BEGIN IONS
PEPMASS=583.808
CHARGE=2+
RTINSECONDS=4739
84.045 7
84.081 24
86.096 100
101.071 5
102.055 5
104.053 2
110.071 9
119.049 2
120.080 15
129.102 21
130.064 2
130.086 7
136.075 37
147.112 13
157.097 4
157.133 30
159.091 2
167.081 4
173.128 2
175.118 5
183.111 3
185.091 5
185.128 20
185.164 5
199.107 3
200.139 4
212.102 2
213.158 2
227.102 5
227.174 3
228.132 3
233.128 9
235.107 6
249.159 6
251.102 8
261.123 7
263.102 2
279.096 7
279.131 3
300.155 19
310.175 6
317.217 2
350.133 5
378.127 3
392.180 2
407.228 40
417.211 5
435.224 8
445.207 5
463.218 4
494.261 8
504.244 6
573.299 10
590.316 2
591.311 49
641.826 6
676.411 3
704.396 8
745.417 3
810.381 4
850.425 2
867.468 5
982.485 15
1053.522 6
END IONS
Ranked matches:
* LADYIPSPYK - confident
Mods: none
Backbone bonds with an ion: 9 of 9
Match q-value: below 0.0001
Protein's organism: Mytilus edulis
Precursor neutral mass: 1165.601 Da
Fragment matches: y1 = 147.112; y2 = 310.175; y3 = 407.228; y4 = 494.261; y5 = 591.311; y6 = 704.396; y8 = 982.485; y9 = 1053.522; b2 = 185.128; b3 = 300.155; b4 = 463.218; y1-18 = 129.102; y1-17 = 130.086; y5-18 = 573.299; y7-17 = 850.425; b4-18 = 445.207; a2 = 157.133; a4 = 435.224; int PS-28 = 157.097; int PS-18 = 167.081; int PS = 185.091; int PY-28 = 233.128; int DY-28 = 251.102; int PY = 261.123; int DY = 279.096; int ADY = 350.133; int DYI = 392.180; immonium K-17 = 84.081; immonium L/I = 86.096; immonium Y = 136.075

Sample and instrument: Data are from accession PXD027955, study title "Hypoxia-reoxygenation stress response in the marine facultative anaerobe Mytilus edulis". Biological source: Mytilus edulis. Sample conditions: material: digestive gland mitochondria; extract: phosphoprotein enrichment; treatment: normoxic control. The sample was digested using trypsin. The data come from Q Exactive.